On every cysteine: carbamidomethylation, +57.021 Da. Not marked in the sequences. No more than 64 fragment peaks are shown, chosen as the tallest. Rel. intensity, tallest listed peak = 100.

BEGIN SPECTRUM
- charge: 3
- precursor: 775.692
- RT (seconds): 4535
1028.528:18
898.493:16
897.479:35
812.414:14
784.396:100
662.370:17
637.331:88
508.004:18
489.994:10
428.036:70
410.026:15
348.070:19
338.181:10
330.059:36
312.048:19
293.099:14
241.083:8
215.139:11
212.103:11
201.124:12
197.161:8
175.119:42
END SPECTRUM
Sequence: YDLTEDASTETAMLFGELYR (90%)
Modified residues: none; Monoisotopic mass: 2324.0518 Da; Intensity explained: 52%; Cleavages seen: 6 of 19; Order not shown by the fragments: Y1-A12, G16-L18
Labelled peaks: y1 175.119, int LT 215.139, y2 338.181, y5 637.331, y6 784.396, y7 897.479, y8 1028.528

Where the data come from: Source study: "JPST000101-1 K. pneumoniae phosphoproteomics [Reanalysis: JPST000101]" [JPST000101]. The sample under study is from Klebsiella pneumoniae. Phosphoproteomics of bacteria using a phosphopeptide enrichment protocol designed to identify over 1000 phosphopeptides from a single bacterial sample, used to define serine/threonine phosphorylation motifs. Sample details: extract: phosphopeptide enrichment. Proteolysis: trypsin. MS/MS acquired on TripleTOF 5600.